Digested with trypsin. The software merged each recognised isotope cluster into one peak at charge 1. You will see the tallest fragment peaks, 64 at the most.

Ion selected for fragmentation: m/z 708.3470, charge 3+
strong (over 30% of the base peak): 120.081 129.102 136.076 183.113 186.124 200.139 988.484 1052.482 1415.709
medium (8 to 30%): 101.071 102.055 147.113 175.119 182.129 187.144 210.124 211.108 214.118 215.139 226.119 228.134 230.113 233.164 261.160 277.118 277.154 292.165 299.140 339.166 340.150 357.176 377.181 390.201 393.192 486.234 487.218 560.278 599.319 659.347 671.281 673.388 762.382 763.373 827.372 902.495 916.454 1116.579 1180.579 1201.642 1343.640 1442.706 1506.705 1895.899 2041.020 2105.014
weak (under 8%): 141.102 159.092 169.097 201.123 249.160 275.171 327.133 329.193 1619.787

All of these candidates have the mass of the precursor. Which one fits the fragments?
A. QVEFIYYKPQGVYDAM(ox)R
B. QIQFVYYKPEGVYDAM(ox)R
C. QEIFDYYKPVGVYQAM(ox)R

The answer is QVEFIYYKPQGVYDAM(ox)R, option A.

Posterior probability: 0.99
Fragment annotation:
101.071,a1
102.055,imm. E
120.081,imm. F
136.076,imm. Y
175.119,y1
200.139,a2
210.124,b2-H2O
211.108,b2-NH3
226.119,int. PQ
228.134,b2
233.164,int. FI-CO
249.160,int. IY-CO
261.160,int. FI
277.118,int. EF
277.154,int. IY
292.165,int. YK
299.140,int. YY-CO
327.133,int. YY
329.193,y3-CH4SO
339.166,b3-H2O
340.150,b3-NH3
357.176,b3
390.201,int. EFI
393.192,y3
486.234,b4-H2O
487.218,b4-NH3
599.319,b5-H2O
671.281,y5
762.382,b6-H2O
763.373,b6-NH3
827.372,y7
988.484,y9-CH4SO
1052.482,y9
1116.579,y10-CH4SO
1180.579,y10
1343.640,y11
1442.706,y12-CH4SO
1506.705,y12
1619.787,y13
1895.899,y15